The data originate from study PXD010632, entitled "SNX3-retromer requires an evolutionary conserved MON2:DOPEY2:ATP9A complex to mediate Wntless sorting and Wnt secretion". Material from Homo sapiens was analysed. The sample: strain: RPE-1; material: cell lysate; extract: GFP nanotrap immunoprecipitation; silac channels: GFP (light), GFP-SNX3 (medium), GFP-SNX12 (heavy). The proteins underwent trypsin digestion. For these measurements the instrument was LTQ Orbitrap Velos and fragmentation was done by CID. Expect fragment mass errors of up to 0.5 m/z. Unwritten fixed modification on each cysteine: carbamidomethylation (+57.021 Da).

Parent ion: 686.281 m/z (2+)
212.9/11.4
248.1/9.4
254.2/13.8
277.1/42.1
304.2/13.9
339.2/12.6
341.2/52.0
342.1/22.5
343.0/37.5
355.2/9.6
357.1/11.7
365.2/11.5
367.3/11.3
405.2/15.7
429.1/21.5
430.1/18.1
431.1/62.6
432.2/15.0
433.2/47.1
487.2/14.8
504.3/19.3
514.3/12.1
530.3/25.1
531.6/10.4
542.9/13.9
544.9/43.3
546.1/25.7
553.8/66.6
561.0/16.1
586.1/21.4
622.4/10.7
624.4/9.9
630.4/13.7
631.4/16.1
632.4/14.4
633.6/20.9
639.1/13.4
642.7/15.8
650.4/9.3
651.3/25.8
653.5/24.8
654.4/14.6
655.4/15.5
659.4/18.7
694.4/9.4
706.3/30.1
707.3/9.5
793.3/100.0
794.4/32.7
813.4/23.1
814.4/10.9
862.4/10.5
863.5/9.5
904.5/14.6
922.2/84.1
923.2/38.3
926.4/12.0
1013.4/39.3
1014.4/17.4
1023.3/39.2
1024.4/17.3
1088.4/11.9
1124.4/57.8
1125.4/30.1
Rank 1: SCTTESCDFVR[Label:13C(6)15N(4)] - high
PTMs: a heavy SILAC label on R11
Theoretical neutral mass: 1370.5470 Da
Bonds covered: 7 of 10
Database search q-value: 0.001
Source protein: Carnitine O-palmitoyltransferase 1, liver isoform (CPT1A, P50416)
Protein's organism: Homo sapiens
Neutral mass: 1370.547 Da
Order not shown by the fragments: C7-D8, F9-R11
Peak assignments: y3 = 431.1, y5 = 706.3, y6 = 793.3, y7 = 922.2, y8 = 1023.3, y9 = 1124.4, y10^2 = 642.7, b2 = 248.1, y3 isotope = 432.2, y5 isotope = 707.3, y6 isotope = 794.4, y7 isotope = 923.2, y8 isotope = 1024.4, y9 isotope = 1125.4